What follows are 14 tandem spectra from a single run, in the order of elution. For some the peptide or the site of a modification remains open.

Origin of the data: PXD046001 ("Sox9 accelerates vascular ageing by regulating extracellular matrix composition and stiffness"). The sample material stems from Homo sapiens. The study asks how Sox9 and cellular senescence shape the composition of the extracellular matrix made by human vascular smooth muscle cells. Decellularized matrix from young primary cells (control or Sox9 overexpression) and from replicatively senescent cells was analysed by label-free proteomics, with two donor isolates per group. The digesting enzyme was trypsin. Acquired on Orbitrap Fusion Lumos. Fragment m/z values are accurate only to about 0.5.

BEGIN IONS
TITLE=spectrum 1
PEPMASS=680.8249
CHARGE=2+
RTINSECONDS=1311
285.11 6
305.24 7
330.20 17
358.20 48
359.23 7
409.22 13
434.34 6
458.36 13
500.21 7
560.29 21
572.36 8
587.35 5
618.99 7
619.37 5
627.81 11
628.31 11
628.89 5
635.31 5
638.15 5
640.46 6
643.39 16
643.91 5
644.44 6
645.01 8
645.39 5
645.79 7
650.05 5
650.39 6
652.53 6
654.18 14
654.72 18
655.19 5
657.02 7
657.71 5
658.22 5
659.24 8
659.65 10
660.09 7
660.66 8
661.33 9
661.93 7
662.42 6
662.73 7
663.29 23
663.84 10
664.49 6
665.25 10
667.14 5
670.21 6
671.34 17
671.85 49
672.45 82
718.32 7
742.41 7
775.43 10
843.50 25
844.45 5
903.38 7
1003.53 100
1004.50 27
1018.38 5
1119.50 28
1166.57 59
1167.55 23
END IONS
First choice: H[Carbamidomethyl]YC[Carbamidomethyl]TVANPVSR 55%; else [Carbamidomethyl]-HYC[Carbamidomethyl]TVANPVSR 30%
The doubt is over which residue is modified.
Annotated peaks under the best match: {"a2+": 330.20, "b2+": 358.20, "b2+ M+1": 359.23, "y4+": 458.36, "b3-H2O+": 500.21, "y5+": 572.36, "b4+": 619.37, "y6+": 643.39, "precursor-H2O++": 671.85, "b5+": 718.32, "y7+": 742.41, "y8+": 843.50, "y8+ M+1": 844.45, "b7+": 903.38, "y9+": 1003.53, "y9+ M+1": 1004.50, "y10+": 1166.57, "y10+ M+1": 1167.55}

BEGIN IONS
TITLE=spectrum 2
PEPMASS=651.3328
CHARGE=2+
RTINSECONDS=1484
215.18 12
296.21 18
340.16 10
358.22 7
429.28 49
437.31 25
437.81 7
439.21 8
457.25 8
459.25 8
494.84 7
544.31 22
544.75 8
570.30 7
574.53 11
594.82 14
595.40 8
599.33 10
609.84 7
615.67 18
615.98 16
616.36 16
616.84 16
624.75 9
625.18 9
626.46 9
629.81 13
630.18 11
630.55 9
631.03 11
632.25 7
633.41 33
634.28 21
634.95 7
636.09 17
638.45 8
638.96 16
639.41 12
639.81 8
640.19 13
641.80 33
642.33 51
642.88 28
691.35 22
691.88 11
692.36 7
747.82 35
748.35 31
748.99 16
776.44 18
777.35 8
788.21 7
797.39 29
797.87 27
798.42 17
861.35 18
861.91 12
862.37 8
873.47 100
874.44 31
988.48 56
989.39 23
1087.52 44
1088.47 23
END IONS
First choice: ITVDPTTD[Carbamidomethyl]GPTK 35%; else ITVDPTTDGPTK[Carbamidomethyl] 15%
The doubt is over which residue is modified.
Annotated peaks under the best match: {"b2+": 215.18, "b3-H2O+": 296.21, "b4+": 429.28, "y8++": 437.31, "y9++": 494.84, "y10++": 544.31, "y11++": 594.82, "a6+": 599.33, "precursor-H2O++": 642.33, "y7+": 776.44, "y7+ M+1": 777.35, "y8+": 873.47, "y8+ M+1": 874.44, "y9+": 988.48, "y9+ M+1": 989.39, "y10+": 1087.52, "y10+ M+1": 1088.47}

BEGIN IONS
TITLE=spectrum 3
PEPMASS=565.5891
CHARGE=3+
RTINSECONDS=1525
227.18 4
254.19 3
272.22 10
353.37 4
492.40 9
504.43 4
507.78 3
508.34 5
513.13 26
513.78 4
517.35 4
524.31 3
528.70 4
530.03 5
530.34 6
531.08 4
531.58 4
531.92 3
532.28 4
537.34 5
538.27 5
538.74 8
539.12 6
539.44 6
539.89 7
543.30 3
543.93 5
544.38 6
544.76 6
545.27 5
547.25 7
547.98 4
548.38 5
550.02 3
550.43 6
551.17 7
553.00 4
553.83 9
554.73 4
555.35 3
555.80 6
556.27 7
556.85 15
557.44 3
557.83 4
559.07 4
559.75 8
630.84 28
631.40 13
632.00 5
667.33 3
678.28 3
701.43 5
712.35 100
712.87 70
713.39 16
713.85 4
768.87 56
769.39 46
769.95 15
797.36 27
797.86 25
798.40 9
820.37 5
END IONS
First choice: TGLYNYYD[Carbamidomethyl]DEKEK 15%; else TGLYNYYDD[Carbamidomethyl]EKEK 15%; else TGLYNYYDDE[Carbamidomethyl]KEK 15%; else TGLYNYYDDEKE[Carbamidomethyl]K 10%
The doubt is over which residue is modified.
Annotated peaks under the best match: {"b3+": 272.22, "y7++": 492.40, "y11+++": 513.13, "precursor-H2O+++": 559.75, "y9++": 630.84, "b6+ or y10++": 712.35, "y11++": 768.87, "y12++": 797.36, "y6+": 820.37}

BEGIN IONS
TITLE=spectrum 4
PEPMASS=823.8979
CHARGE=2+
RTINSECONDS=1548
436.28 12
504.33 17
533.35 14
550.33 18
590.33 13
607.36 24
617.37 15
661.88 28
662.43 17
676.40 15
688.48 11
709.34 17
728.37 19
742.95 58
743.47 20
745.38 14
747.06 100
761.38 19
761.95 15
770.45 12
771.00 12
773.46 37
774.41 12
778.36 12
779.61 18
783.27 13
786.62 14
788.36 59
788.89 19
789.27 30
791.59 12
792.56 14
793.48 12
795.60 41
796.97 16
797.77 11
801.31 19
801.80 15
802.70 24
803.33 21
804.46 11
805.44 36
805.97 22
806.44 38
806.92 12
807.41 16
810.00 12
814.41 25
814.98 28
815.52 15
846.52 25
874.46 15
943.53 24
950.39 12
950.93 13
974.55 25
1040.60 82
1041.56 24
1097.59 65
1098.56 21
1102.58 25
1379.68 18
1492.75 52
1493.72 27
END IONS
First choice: GPP[Oxidation]GPQGPP[Oxidation]GPP[Oxidation]GPSFR 65%; else GPP[Oxidation]GPQGPP[Oxidation]GPPGP[Oxidation]SFR 5%
The doubt is over which residue is modified.
Annotated peaks under the best match: {"b6-NH3+": 533.35, "b6+": 550.33, "b7-NH3+": 590.33, "b7+": 607.36, "y13++": 661.88, "y6+": 676.40, "y15++": 747.06, "y7+": 773.46, "y7+ M+1": 774.41, "y16++": 795.60, "precursor-H2O++": 814.98, "a10+": 846.52, "b10+": 874.46, "y9+": 943.53, "y10+": 1040.60, "y10+ M+1": 1041.56, "y11+": 1097.59, "y11+ M+1": 1098.56, "y14+": 1379.68, "y15+": 1492.75, "y15+ M+1": 1493.72}

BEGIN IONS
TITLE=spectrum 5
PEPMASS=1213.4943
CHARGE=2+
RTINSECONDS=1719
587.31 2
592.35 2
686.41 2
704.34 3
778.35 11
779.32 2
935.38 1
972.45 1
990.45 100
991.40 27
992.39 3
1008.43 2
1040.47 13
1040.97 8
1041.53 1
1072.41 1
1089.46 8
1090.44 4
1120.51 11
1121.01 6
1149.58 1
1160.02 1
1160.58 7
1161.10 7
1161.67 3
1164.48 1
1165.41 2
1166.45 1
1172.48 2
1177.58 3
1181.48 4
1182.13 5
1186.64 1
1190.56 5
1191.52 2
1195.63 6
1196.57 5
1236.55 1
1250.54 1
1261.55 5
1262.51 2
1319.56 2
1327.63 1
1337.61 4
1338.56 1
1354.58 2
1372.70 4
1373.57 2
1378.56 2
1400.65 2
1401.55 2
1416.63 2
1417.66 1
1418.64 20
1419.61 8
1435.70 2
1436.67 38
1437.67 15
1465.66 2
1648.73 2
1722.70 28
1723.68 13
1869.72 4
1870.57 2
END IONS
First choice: VSC[Carbamidomethyl]PIM[Oxidation]PC[Carbamidomethyl]SN[Deamidated]ATVPDGEC[Carbamidomethyl]C[Carbamidomethyl]PR picked at isotope +2 85%
Matched intensity: 40% | Bond coverage: 5 of 20 | Residues the ladder does not order: V1-N10, P14-D15, G16-R21
Annotated peaks: {"b6-H2O+": 686.41, "y6+": 778.35, "y6+ M+1": 779.32, "y8+": 990.45, "y8+ M+1": 991.40, "y9+": 1089.46, "y9+ M+1": 1090.44, "y10-H2O+": 1172.48, "y10+": 1190.56, "y10+ M+1": 1191.52, "y11+": 1261.55, "y11+ M+1": 1262.51, "b13-H2O+": 1416.63}

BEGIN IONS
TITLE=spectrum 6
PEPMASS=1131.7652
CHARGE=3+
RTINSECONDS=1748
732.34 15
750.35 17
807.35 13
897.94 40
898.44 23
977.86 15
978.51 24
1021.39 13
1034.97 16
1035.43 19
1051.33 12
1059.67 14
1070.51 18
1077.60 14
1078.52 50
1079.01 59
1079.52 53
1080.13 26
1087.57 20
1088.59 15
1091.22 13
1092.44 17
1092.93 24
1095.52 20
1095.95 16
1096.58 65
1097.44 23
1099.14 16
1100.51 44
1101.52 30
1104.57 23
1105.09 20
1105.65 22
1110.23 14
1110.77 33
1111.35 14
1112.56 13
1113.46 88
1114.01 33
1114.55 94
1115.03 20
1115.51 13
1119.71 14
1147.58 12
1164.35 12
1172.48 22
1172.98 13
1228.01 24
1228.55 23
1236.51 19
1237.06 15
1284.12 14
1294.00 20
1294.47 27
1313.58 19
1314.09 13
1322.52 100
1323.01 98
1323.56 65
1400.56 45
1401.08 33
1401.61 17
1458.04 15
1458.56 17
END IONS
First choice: DTDM[Oxidation]DGVGDQC[Carbamidomethyl]DNC[Carbamidomethyl]PLEH[Carbamidomethyl]NPDQLDSDSDR 20%; else DTDM[Oxidation]DGVGDQC[Carbamidomethyl]DNC[Carbamidomethyl]PLE[Carbamidomethyl]HNPDQLDSDSDR 15%
The doubt is over which residue is modified.
Annotated peaks under the best match: {"b7-H2O+": 732.34, "b7+": 750.35, "y7+ or b8+": 807.35, "y15++": 897.94, "y16++": 977.86, "y17++": 1034.97, "y18++": 1092.44, "y10+": 1147.58, "y19++ or b20++": 1172.48, "y20++": 1236.51, "b22++ or y21++": 1294.00, "y22++": 1322.52, "y24++": 1400.56, "y25++": 1458.04}

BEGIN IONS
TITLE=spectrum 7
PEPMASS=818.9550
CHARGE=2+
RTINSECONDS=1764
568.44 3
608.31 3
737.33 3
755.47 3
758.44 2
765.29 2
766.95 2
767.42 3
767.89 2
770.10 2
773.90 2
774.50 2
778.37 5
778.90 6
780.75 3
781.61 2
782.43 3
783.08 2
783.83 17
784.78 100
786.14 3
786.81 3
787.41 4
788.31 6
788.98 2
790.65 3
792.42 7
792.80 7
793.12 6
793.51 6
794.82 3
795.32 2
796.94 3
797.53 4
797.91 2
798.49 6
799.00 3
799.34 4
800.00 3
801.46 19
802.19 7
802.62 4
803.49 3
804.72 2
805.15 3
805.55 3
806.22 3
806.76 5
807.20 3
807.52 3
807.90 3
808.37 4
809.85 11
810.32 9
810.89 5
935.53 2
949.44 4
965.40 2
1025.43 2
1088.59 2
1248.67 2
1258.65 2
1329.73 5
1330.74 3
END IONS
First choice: [Carbamidomethyl]-HLAGLGLTEAIDKNK 30%; else H[Carbamidomethyl]LAGLGLTEAIDKNK 5%
The doubt is over which residue is modified.
Annotated peaks under the best match: {"precursor-H2O++": 809.85, "b9+": 949.44, "y10+": 1088.59, "b12+": 1248.67, "y12+": 1258.65, "y13+": 1329.73, "y13+ M+1": 1330.74}

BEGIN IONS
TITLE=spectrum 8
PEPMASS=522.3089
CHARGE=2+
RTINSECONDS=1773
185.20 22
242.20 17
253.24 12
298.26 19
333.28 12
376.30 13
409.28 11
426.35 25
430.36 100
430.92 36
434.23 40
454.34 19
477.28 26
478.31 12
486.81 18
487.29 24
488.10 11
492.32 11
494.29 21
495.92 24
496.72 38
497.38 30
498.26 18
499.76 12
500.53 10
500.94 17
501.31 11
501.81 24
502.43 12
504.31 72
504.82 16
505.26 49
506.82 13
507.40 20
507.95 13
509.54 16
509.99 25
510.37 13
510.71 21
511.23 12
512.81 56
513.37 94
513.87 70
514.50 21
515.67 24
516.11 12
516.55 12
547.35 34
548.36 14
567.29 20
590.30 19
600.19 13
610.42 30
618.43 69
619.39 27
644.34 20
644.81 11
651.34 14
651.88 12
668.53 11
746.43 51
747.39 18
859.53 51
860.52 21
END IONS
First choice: LALQALTE[Carbamidomethyl]K 65%; else LALQALTEK[Carbamidomethyl] 5%
The doubt is over which residue is modified.
Annotated peaks under the best match: {"b2+": 185.20, "b3+": 298.26, "y2+": 333.28, "b4-NH3+": 409.28, "b4+": 426.35, "y7++": 430.36, "y3+": 434.23, "b5+": 497.38, "precursor-H2O++": 513.37, "y4+": 547.35, "y4+ M+1": 548.36, "b6+": 610.42, "y5+": 618.43, "y5+ M+1": 619.39, "y6+": 746.43, "y6+ M+1": 747.39, "y7+": 859.53, "y7+ M+1": 860.52}

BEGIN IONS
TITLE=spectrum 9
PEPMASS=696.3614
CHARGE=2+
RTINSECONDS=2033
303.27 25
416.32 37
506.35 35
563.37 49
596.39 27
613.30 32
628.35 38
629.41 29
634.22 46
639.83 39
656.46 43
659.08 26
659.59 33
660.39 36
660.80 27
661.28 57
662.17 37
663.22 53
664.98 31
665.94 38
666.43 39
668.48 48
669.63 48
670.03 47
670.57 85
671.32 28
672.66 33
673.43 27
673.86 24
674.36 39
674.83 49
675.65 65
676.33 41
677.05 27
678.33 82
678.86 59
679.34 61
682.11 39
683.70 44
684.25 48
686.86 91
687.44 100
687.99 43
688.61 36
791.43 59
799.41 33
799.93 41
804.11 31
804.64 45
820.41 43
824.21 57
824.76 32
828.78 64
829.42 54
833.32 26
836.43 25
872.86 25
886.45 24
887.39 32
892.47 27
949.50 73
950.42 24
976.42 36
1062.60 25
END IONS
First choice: not identified

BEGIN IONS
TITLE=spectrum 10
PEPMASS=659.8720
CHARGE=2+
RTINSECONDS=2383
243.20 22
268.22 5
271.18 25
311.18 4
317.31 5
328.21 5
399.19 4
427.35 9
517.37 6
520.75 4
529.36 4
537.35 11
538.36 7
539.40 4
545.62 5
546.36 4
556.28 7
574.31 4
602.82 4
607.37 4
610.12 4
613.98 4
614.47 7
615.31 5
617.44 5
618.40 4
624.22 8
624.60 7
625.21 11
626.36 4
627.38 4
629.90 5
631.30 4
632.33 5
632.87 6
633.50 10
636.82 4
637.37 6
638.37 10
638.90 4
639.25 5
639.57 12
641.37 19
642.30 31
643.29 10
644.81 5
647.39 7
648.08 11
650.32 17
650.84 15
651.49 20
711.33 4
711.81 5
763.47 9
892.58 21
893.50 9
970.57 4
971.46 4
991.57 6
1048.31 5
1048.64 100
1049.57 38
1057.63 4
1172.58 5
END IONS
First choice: [Carbamidomethyl]-NVGVEVFSLGIK 60%
Annotated peaks: {"a2+ or y2-NH3+": 243.20, "b2+": 271.18, "b3-NH3+": 311.18, "y3+": 317.31, "b3+": 328.21, "a4+": 399.19, "b4+": 427.35, "y5+": 517.37, "b5+": 556.28, "a6+": 627.38, "b6-H2O+": 637.37, "b6-NH3+": 638.37, "y6-NH3+": 647.39, "precursor-H2O++": 650.84, "y7+": 763.47, "y8+": 892.58, "y8+ M+1": 893.50, "y9+": 991.57, "y10+": 1048.64, "y10+ M+1": 1049.57, "b11+": 1172.58}

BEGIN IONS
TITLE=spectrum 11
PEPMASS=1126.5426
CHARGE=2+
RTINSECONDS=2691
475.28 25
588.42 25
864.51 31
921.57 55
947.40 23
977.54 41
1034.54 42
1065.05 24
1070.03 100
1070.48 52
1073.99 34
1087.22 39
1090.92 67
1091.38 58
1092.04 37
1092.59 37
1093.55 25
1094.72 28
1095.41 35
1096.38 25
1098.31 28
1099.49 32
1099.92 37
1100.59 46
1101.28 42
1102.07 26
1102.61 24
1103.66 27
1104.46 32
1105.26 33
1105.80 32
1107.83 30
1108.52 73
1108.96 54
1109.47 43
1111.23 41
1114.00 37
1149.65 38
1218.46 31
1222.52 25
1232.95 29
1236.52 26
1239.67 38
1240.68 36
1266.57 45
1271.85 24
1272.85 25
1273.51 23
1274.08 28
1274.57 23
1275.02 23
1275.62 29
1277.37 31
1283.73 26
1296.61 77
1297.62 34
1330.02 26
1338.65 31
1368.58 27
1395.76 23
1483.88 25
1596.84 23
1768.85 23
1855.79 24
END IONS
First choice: IPESGGDNSVFDIFE[Carbamidomethyl]LTGAAR 40%; else IPESGGDNSVFD[Carbamidomethyl]IFELTGAAR 25%
The doubt is over which residue is modified.
Annotated peaks under the best match: {"y5+": 475.28, "y6+": 588.42, "y8+": 921.57, "y9+": 1034.54, "y20++": 1070.03, "b11+": 1103.66, "y10+": 1149.65, "b12+": 1218.46, "y11+": 1296.61, "y11+ M+1": 1297.62, "y12+": 1395.76, "y14+": 1596.84, "y16+": 1768.85}

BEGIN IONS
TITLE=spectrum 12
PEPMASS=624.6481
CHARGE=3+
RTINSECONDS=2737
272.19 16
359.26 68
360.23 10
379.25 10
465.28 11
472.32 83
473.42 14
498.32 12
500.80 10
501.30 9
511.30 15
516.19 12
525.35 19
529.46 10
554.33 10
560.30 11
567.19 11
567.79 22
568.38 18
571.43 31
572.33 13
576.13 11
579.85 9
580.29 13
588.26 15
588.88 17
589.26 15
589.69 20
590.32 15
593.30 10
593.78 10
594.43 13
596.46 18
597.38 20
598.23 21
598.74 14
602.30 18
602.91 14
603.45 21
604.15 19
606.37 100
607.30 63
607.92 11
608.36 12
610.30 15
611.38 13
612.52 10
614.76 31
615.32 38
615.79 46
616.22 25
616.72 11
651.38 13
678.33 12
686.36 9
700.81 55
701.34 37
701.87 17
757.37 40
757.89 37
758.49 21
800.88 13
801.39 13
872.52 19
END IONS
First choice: no confident match

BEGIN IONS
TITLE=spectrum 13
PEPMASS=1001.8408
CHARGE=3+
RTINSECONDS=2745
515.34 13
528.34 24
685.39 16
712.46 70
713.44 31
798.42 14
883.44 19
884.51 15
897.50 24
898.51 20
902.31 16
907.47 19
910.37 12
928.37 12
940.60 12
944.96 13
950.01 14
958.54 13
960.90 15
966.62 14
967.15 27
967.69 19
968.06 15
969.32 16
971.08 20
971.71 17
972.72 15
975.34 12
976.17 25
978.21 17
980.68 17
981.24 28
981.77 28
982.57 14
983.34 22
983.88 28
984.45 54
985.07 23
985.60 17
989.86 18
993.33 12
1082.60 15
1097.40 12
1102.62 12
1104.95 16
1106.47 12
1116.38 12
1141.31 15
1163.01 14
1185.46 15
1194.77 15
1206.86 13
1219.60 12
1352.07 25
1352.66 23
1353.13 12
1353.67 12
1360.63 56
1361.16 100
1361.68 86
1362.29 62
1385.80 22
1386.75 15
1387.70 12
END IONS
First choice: [Carbamidomethyl]-LIPDTLYSVNLVALYSDGEGNPSPAQGR 35%
Annotated peaks: {"y5+": 528.34, "y7+": 712.46, "y7+ M+1": 713.44, "y9+": 883.44, "y26++": 1360.63, "b12+": 1385.80}

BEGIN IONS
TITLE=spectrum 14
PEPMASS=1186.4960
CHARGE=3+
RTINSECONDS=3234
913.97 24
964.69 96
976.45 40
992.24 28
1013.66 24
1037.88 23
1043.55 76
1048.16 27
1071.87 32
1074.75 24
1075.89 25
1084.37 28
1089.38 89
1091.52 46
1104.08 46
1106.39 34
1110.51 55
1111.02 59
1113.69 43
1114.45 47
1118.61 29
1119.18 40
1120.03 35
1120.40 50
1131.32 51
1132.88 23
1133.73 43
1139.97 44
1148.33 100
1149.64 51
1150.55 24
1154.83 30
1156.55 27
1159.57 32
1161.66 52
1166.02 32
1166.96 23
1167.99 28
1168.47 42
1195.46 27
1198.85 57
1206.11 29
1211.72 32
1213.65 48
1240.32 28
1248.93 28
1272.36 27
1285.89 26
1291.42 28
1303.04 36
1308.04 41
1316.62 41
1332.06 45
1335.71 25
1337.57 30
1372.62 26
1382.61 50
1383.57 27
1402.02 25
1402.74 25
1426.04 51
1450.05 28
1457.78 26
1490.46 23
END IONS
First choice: AEDKSGDSQDAGGSKSEDTPPGGFFYGSSSSGDSDK picked at isotope +1 45%
Annotated peaks: {"y11+": 1089.38, "y24++": 1198.85, "b27-H2O++": 1335.71}